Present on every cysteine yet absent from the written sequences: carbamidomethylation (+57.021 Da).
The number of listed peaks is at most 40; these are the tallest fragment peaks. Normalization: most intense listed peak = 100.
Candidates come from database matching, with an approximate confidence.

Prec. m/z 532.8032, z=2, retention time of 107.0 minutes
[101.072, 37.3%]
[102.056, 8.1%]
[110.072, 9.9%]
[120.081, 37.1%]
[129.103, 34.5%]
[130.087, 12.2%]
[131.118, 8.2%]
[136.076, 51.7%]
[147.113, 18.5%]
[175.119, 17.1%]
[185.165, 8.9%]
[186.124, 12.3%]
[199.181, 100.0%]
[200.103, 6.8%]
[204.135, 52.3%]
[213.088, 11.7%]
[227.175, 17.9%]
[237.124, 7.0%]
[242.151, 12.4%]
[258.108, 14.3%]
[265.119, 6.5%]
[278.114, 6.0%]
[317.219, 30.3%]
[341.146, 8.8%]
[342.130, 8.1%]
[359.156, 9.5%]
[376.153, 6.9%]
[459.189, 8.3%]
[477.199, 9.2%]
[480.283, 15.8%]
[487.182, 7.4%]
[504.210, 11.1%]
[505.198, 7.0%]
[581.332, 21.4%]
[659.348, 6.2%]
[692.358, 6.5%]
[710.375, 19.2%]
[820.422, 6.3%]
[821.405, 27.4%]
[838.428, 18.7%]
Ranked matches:
1) LLQETYLGK, secure
Modified residues: none
Molecular formula: C49H81N11O15
Mass error: +0.5 ppm
Matched intensity: 76%
Bonds covered: 7 of 8
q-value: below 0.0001
From protein: site-specific DNA-methyltransferase (adenine-specific) (BB0912, A0A0H3LJK0)
Protein's organism: Bordetella bronchiseptica
Precursor neutral mass: 1063.592 Da
Order not fixed by the main ion series: none
Labelled peaks: y1 147.113, y2 204.135, y3 317.219, y4 480.283, y5 581.332, y6 710.375, y7 838.428, b2 227.175, y1-H2O 129.103, y1-NH3 130.087, y2-H2O 186.124, y6-H2O 692.358, y7-H2O 820.422, y7-NH3 821.405, a2 199.181, int(TY-CO) 237.124, int(LQ) 242.151, int(QE) 258.108, int(TY) 265.119, int(QET-H2O) 341.146, int(QET) 359.156, immonium Q 101.072, immonium E 102.056, immonium Y 136.076

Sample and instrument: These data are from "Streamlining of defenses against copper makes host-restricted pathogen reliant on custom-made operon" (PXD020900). Derived from Bordetella bronchiseptica. Digestion enzyme: trypsin. Instrument for these spectra: Q Exactive.